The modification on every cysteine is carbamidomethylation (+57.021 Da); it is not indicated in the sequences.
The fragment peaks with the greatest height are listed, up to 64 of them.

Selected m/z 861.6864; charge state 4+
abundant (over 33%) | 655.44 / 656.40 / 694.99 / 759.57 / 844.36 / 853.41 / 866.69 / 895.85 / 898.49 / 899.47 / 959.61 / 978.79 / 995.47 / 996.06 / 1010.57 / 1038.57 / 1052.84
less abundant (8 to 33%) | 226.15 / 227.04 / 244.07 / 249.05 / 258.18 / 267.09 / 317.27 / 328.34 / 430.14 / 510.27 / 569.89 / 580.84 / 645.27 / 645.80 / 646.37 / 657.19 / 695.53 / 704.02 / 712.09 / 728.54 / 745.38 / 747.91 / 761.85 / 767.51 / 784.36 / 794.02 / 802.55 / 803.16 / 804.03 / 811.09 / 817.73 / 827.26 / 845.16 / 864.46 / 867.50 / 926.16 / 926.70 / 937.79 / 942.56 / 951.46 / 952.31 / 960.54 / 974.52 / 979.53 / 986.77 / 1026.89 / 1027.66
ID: RKPPVPLDWAEVQSQGEANADQQN[Deamidated]EPQLGLK (35%) / RKPPVPLDWAEVQSQGEAN[Deamidated]ADQQNEPQLGLK (20%) / RKPPVPLDWAEVQ[Deamidated]SQGEANADQQNEPQLGLK (20%) / RKPPVPLDWAEVQSQ[Deamidated]GEANADQQNEPQLGLK (5%)
Ion assignments (first sequence):
ion	m/z
y6	655.44
b18++	995.47
y6 iso1	656.40
b15++	866.69
b17++	959.61
b12++	694.99
y4	430.14
y9	1027.66
y3	317.27
b11++	645.27
y6++	328.34
y7	784.36
y7-NH3	767.51
b10++	580.84
b14++	802.55
y13++	728.54

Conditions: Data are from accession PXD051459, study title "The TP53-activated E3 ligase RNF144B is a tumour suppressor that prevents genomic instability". The specimen is from Mus musculus. Experimental condition: material: oncogene-expressing (E1A, HRas G12V) mouse embryonic fibroblasts; genotype: control shRNA (Renilla); medium: DMEM with 10% FBS. Proteins were cut into peptides with trypsin. Run on Orbitrap Eclipse, fragmented with HCD. Fragment masses are of low resolution, good to about 0.5 m/z.